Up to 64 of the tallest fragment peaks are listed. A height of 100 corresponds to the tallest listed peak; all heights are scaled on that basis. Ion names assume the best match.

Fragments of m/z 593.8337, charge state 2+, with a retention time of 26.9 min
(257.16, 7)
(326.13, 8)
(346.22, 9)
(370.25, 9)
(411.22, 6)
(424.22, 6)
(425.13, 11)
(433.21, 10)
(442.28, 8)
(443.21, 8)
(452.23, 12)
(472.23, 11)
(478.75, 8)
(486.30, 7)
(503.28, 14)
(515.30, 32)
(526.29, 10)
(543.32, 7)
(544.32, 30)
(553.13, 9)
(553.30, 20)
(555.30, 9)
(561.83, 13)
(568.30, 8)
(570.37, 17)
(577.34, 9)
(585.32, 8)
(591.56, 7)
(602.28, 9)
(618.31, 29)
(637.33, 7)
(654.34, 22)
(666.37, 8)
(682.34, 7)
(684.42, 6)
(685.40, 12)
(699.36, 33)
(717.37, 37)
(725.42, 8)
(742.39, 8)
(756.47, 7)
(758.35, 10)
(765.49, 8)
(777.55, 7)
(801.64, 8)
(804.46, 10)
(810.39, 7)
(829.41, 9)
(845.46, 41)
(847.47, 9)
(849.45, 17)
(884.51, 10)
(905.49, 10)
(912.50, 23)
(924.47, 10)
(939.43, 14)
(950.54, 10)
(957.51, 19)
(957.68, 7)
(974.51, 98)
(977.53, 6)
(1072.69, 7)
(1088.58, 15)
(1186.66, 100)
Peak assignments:
  257.16 y2-H2O
  443.21 internal VDVE
  478.75 y8-H2O^2
  503.28 y4
  585.32 precursor-NH3^2
  618.31 y5
  666.37 b6-H2O
  699.36 y6-H2O
  717.37 y6
  845.46 y7
  884.51 a8
  912.50 b8
  957.51 y8-NH3
  974.51 y8
  1186.66 precursor
Suggested sequence: VLEKVDVEQK - 99%
Elemental formula: C52H91N13O18
Theoretical neutral mass: 1185.6605 Da
Matched intensity: 46%
Cleavages seen: 6 of 9
Source protein: Calcineurin B homologous protein 1 (CHP1, Q99653)
Location: 179-188
Species: Homo sapiens
Order not fixed by the main ion series: V1-L2, V7-E8, Q9-K10

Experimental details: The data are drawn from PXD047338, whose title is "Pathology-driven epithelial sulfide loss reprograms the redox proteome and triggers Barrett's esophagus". The origin of the sample is Homo sapiens. Conditions of this sample: material: esophageal biopsy. Protease for the digest: trypsin. Spectra were acquired on timsTOF Pro 2.